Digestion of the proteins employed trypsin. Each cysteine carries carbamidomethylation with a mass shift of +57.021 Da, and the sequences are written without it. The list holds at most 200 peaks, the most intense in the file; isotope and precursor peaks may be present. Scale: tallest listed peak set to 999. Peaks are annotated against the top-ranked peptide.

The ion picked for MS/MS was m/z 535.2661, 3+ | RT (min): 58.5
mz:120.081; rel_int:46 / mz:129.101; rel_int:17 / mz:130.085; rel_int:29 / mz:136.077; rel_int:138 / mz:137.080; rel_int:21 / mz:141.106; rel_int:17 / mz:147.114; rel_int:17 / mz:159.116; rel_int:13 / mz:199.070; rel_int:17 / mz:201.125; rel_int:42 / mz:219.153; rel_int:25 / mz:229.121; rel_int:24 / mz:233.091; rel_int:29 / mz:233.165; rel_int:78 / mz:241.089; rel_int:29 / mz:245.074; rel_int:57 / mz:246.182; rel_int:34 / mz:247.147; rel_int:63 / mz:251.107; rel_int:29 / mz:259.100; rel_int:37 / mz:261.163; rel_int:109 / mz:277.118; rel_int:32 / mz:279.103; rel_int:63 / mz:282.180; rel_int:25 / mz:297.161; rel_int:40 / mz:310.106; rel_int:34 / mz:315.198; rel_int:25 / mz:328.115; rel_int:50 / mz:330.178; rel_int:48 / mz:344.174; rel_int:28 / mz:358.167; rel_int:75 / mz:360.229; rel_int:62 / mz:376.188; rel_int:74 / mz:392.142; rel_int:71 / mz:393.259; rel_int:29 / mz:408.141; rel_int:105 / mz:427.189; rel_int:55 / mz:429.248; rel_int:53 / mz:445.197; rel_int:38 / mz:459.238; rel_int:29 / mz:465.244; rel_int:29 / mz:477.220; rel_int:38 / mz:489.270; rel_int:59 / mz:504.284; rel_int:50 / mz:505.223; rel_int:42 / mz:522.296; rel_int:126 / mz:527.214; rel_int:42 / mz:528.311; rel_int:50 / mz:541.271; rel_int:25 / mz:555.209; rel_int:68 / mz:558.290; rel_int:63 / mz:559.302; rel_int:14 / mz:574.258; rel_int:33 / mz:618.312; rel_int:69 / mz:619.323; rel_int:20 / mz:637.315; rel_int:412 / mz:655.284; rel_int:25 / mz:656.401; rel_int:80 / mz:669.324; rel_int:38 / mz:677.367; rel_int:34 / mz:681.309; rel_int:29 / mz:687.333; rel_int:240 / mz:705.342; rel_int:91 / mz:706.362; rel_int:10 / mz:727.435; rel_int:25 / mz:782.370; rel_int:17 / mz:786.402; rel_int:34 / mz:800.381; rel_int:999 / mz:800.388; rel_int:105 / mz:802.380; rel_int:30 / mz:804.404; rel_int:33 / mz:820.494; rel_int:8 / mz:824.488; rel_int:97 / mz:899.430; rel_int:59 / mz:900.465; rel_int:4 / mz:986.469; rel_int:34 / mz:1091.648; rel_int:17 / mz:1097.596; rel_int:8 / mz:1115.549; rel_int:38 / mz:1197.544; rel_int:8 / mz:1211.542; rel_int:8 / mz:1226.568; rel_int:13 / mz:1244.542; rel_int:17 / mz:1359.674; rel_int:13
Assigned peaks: 147.11: y1; 246.18: y2; 393.26: y3; 522.30: y4; 637.32: y5; 800.38: y6; 899.43: y7; 986.47: y8; 1115.55: y9; 1244.54: y10; 261.16: b2; 360.23: b3; 489.27: b4; 618.31: b5; 705.34: b6; 804.40: b7; 1211.54: b10; 129.10: y1-H2O; 130.09: y1-NH3; 504.28: y4-H2O; 619.32: y5-H2O; 782.37: y6-H2O; 1226.57: y10-H2O; 687.33: b6-H2O; 786.40: b7-H2O; 233.17: a2; 201.13: VE-CO internal; 219.15: FV-CO internal; 229.12: VE internal; 245.07: DE internal; 247.15: FV internal; 277.12: EF internal; 376.19: FVE internal; 392.14: DEF internal; 408.14: YDE internal; 445.20: VEES internal; 505.22: FVEE internal; 555.21: YDEF internal; 120.08: immonium F; 136.08: immonium Y; 137.08: immonium Y 13C
Putative peptide: IFVEESVYDEFVK, 99%
Modified residues: none | Chemical formula: C76H110N14O24 | Theoretical neutral mass: 1602.7817 Da | Explained intensity: 70% | Backbone bonds with an ion: 11 of 12 | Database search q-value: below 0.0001 | Measured neutral mass: 1602.776 Da | Residues the ladder does not order: I1-F2